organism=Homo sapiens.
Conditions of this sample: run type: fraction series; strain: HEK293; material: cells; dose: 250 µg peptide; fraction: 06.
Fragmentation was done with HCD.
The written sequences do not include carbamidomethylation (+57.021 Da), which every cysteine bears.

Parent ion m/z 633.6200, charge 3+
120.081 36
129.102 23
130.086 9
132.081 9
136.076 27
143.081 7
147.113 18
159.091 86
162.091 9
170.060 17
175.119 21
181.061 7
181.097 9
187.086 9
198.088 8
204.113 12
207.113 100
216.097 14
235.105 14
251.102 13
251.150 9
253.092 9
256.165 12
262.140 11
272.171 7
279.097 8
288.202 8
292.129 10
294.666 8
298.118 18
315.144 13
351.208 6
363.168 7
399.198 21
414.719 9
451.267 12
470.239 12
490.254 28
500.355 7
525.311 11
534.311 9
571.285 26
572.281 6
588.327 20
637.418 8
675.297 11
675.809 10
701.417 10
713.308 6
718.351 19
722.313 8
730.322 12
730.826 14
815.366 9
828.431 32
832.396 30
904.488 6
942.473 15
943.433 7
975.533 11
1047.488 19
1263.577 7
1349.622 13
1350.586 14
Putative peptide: SFWQSSQSQNFTAHDK isolated at M+1
How sure: highly likely, 90%
Modified residues: none; Organism: Homo sapiens; Measured neutral mass: 1897.838 Da (M+1 peak)
Fragment assignments:
120.081 → imm. F
129.102 → y1-H2O+
130.086 → y1-NH3+
147.113 → y1+
159.091 → imm. W
198.088 → int QS-H2O
207.113 → a2+
216.097 → int QS
235.105 → b2+
253.092 → int HD
262.140 → y2+
315.144 → int WQ
363.168 → int NFT
399.198 → y3+
470.239 → y4+
571.285 → y5+
675.297 → y12++
718.351 → y6+
730.322 → y13-H2O++
730.826 → y13-NH3++
815.366 → y7-NH3+
832.396 → y7+
943.433 → y8-NH3+
1047.488 → y9+
1349.622 → y12+